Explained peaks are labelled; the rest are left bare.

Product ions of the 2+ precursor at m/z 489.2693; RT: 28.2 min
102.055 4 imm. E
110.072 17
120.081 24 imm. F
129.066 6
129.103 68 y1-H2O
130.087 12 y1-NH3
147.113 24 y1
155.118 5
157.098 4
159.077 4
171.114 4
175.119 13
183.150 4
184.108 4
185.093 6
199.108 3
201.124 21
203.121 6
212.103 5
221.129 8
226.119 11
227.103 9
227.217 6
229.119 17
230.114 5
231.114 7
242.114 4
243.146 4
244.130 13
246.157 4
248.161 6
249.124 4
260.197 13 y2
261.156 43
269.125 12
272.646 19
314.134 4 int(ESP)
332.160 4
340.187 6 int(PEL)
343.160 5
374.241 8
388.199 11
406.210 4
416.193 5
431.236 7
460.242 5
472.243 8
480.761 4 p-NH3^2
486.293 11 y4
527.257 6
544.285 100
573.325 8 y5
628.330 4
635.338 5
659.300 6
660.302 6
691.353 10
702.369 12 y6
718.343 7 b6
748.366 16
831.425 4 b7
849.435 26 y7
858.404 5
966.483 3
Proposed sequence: KFESPELK
Estimated probability: 99%
Mods: none
Precursor error: +1.1 ppm
Matched intensity: 32%
Bonds covered: 6 of 7
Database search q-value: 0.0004
Source protein: Tyrosine--tRNA ligase, cytoplasmic (yars1, Q6TGS6)
Location: 327-334
Precursor neutral mass: 976.524 Da
Order not shown by the fragments: P5-E6

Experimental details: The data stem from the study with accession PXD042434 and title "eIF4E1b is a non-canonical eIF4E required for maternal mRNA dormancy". The biological source of the sample is Danio rerio. The digesting enzyme was trypsin. Method used for fragmentation: HCD.